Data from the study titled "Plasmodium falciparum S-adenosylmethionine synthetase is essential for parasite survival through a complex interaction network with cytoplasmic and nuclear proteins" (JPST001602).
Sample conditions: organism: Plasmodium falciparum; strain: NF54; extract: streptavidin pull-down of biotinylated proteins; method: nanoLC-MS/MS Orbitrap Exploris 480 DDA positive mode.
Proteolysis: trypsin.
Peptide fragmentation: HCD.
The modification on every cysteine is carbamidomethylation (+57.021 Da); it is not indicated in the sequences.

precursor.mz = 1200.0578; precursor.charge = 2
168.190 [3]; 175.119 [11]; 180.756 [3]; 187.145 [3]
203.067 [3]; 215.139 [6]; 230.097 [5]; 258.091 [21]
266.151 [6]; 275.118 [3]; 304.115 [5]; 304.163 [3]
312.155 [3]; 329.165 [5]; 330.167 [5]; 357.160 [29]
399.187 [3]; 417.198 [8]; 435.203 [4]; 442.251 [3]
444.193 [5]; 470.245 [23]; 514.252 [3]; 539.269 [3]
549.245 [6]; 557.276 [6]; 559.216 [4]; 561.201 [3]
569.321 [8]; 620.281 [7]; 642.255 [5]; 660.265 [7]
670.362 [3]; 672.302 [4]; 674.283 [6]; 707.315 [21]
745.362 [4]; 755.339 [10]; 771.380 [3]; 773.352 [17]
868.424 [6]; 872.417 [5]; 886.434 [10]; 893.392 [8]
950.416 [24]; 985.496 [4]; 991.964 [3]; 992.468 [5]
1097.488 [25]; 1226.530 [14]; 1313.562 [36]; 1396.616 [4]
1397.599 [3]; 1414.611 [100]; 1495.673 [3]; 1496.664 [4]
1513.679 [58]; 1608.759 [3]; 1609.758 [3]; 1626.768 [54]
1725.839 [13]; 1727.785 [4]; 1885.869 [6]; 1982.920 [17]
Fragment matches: y1 = 175.119, y2 = 304.163, y3 = 435.203, y4 = 549.245, y5 = 620.281, y6 = 707.315, y7 = 893.392, y8 = 950.416, y9 = 1097.488, y10 = 1226.530, y11 = 1313.562, y12 = 1414.611, y13 = 1513.679, y14 = 1626.768, y15 = 1725.839, y16 = 1885.869, y17 = 1982.920, y17^2+ = 991.964, b2 = 215.139, b3 = 330.167, b4 = 417.198, b5 = 514.252, b6 = 674.283, b7 = 773.352, b8 = 886.434, b9 = 985.496, y12-NH3 = 1397.599, y13-H2O = 1495.673, y13-NH3 = 1496.664, y14-H2O = 1608.759, b3-H2O = 312.155, b4-H2O = 399.187, b7-H2O = 755.339, b8-H2O = 868.424, a2 = 187.145, a7 = 745.362, internal-DS = 203.067, internal-PC-CO = 230.097, internal-PC = 258.091, internal-TDS = 304.115, internal-PCV = 357.160, internal-SPCV = 444.193, internal-PCVL = 470.245, internal-PCVLVT = 670.362, y17^2+ M+1 = 992.468, y14-H2O M+1 = 1609.758
Candidate: ITDSPCVLVTSEFGWSANMER, probability 0.99
Modified residues: only the fixed ones
Calculated monoisotopic mass: 2398.0933 Da
Precursor error: +3.2 ppm
Explained intensity: 89%
Cleavages seen: 19 of 20
Precursor neutral mass: 2398.101 Da